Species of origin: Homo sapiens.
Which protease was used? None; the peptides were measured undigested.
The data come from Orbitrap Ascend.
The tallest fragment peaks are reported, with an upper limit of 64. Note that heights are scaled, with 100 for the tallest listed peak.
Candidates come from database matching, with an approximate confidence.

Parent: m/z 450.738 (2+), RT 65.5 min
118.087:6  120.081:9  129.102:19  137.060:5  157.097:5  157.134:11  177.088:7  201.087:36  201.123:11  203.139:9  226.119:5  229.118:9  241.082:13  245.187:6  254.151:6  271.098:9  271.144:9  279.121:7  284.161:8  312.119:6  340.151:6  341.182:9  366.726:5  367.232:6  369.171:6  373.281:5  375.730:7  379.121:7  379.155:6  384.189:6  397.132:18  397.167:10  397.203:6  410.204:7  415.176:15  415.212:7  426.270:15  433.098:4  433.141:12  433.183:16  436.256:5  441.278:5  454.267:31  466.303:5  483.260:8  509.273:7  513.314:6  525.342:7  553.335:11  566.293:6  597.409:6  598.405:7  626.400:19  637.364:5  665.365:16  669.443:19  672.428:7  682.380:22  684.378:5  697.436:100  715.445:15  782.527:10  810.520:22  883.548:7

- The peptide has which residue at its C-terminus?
  A, alanine.

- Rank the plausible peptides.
  SPVGLVEEA - 95%

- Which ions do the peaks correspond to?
  284.161 b3 | 341.182 b4 | 454.267 b5 | 553.335 b6 | 682.380 b7 | 201.087 y2-H2O | 436.256 b5-H2O | 157.097 a2 | 426.270 a5 | 525.342 a6

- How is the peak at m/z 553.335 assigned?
  m/z 553.335 corresponds to b6, i.e. the first 6 residues (SPVGLV), charge 1+.

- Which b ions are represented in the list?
  b3, b4, b5, b6 and b7.

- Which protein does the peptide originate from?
  Sesquipedalian-2 (PHETA2, Q6ICB4), residues 180 to 188.